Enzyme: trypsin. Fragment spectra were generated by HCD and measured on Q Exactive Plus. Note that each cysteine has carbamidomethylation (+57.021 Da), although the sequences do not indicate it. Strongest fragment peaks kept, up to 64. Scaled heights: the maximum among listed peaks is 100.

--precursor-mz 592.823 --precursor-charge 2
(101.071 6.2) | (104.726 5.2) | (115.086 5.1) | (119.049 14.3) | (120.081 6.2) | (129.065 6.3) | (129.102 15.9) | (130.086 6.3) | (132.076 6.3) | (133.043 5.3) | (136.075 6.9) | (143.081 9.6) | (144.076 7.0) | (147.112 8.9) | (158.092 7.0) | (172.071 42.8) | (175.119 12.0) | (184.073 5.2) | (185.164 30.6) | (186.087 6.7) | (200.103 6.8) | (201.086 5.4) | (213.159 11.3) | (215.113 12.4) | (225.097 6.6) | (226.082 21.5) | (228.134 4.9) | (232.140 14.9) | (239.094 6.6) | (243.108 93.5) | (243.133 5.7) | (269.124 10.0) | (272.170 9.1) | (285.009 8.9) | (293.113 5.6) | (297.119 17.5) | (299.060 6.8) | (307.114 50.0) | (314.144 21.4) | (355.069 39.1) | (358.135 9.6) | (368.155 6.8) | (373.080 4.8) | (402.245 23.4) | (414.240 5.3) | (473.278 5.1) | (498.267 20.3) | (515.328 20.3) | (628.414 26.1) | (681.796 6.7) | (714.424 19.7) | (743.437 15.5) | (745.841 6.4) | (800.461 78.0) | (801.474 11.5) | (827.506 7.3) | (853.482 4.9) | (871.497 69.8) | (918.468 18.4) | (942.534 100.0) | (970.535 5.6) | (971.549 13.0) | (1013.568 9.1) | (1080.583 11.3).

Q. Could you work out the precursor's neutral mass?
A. The expression (m/z − 1.00728) × 2 evaluates to 1183.631 Da.

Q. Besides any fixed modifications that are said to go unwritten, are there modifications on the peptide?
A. No modification to report.

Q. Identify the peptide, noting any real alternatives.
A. NGAAAGDILGIGR
Confidence in the match: 99%
Alternatives: none

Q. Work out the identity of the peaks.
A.
m/z 175.119: y1
m/z 232.140: y2
m/z 402.245: y4
m/z 515.328: y5
m/z 628.414: y6
m/z 743.437: y7
m/z 800.461: y8
m/z 871.497: y9
m/z 942.534: y10
m/z 1013.568: y11
m/z 172.071: b2
m/z 243.108: b3
m/z 314.144: b4
m/z 158.092: y1-NH3
m/z 853.482: y9-H2O
m/z 225.097: b3-H2O
m/z 226.082: b3-NH3
m/z 297.119: b4-NH3
m/z 368.155: b5-NH3
m/z 144.076: a2
m/z 215.113: a3
m/z 101.071: int(GA-CO)
m/z 115.086: int(AA-CO)
m/z 129.065: int(GA)
m/z 143.081: int(AA)
m/z 200.103: int(GAA)
m/z 228.134: int(GIG)

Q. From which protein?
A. Vacuolar protein sorting-associated protein 41 homolog (Mp_6g00750, A0AAF6BM62), residues 264 to 276; number of other genes with the same peptide: 1.

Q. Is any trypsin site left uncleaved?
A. Zero missed sites.